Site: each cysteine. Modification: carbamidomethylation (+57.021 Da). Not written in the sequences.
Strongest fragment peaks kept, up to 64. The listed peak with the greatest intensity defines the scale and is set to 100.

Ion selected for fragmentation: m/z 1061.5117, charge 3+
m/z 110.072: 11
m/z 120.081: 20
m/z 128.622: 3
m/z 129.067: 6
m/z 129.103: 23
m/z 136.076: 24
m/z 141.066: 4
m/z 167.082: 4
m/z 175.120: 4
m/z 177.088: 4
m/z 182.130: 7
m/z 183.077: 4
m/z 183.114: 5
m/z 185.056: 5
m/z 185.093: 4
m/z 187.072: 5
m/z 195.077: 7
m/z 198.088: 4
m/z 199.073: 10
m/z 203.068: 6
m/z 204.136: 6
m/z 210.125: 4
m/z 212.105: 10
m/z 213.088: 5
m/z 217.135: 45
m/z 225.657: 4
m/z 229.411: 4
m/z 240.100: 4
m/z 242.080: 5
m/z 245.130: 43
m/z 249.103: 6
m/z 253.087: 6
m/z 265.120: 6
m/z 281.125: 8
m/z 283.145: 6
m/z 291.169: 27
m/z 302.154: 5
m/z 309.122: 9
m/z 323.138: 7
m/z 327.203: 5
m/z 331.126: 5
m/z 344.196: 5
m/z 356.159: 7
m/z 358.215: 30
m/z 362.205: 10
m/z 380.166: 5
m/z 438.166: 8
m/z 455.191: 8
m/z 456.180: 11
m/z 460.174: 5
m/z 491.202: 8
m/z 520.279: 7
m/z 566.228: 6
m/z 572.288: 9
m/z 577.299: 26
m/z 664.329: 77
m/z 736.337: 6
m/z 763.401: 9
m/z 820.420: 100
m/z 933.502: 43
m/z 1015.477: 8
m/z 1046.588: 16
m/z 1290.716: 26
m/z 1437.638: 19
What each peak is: 110.072 is imm H, 120.081 is imm F, 129.067 is b2, 129.103 is y1-H2O, 185.056 is int. DS-H2O, 185.093 is int. PN[Deamidated]-CO, 187.072 is int. GE, 203.068 is int. DS, 204.136 is y2, 213.088 is int. PN[Deamidated], 217.135 is int. PF-CO, 245.130 is int. PF, 291.169 is y3, 331.126 is b4, 344.196 is y4-H2O, 358.215 is int. PFL, 362.205 is y4, 456.180 is int. PN[Deamidated]GGE, 460.174 is b5, 520.279 is y6, 577.299 is y7, 664.329 is y8, 763.401 is y9, 820.420 is y10, 933.502 is y11, 1046.588 is y12, 1290.716 is y14, 1437.638 is b13
Peptide candidates:
  AGDSEQTLQNHQQPN[Deamidated]GGEPFLIGVSGGTASGK [65%]
  AGDSEQTLQNHQQPNGGEPFLIGVSGGTASGK as its M+1 isotope [25%]
Species: Homo sapiens

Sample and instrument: The sample comes from Homo sapiens. Protease used: trypsin. For these spectra the fragmentation method was HCD.